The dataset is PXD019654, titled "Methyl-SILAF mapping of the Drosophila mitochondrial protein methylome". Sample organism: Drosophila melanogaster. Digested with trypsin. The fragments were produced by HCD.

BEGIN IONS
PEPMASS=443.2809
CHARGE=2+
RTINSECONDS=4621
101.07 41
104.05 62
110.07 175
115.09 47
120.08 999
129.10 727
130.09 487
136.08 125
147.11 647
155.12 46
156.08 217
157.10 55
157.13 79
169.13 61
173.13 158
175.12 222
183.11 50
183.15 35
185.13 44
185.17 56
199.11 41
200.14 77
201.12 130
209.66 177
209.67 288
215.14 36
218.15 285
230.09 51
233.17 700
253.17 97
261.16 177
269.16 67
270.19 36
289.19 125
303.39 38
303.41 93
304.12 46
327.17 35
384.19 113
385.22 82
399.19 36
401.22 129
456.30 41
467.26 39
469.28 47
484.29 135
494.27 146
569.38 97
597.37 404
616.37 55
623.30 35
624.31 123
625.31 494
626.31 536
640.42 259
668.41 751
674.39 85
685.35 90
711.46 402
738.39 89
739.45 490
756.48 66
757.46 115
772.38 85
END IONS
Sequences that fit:
1. QKNLLAAK	likely, 70%
2. none of these	unlikely, 30%
Observed mass: 884.547 Da
Matched peaks:
a1	101.07
y1-18	129.10
y1-17	130.09
y1	147.11
y2-18	200.14
y2-17	201.12
y2	218.15
y3	289.19
a4	456.30
b4-17	467.26
b4	484.29
a5	569.38
b5	597.37
a6	640.42
b6	668.41
a7	711.46
b7	739.45